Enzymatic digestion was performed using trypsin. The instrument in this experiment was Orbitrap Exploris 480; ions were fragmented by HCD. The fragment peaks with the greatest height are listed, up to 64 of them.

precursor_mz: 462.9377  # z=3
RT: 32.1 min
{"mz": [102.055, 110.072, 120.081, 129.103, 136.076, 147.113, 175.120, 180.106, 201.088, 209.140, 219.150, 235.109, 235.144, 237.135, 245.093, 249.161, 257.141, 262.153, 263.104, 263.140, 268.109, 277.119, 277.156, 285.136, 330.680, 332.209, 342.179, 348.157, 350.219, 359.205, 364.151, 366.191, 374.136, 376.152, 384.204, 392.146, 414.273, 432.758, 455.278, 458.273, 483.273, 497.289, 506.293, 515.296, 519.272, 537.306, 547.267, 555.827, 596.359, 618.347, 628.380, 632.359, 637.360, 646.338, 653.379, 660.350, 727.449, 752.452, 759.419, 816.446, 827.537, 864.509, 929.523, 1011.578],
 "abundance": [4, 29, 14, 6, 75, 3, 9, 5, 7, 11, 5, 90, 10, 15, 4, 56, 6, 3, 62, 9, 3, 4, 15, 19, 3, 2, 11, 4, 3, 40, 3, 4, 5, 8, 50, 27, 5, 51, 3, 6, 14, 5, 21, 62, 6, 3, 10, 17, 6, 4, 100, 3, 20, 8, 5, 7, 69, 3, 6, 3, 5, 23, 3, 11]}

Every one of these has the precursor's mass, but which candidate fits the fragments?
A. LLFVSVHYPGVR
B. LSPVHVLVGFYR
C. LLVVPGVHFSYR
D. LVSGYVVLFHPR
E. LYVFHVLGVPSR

E
b and y ions matched in the spectrum: 2 for A, 2 for B, 2 for C, 2 for D and 19 for E.

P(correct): 99%
Assigned peaks:
  110.072 H immonium
  120.081 F immonium
  136.076 Y immonium
  175.120 y1
  180.106 y3(2+)
  209.140 internal HV-28
  235.144 internal YV-28
  237.135 internal HV
  249.161 a2
  257.141 internal FH-28
  262.153 y2
  263.140 internal YV
  277.156 b2
  285.136 internal FH
  330.680 b5(2+)
  342.179 y3-17
  350.219 internal HVL
  359.205 y3
  384.204 internal VFH
  432.758 y8(2+)
  458.273 y4
  483.273 internal VFHV
  497.289 y5-18
  506.293 y9(2+)
  515.296 y5
  547.267 internal YVFH
  555.827 y10(2+)
  628.380 y6
  632.359 a5
  637.360 y11(2+)
  660.350 b5
  727.449 y7
  759.419 b6
  864.509 y8
  929.523 b8
  1011.578 y9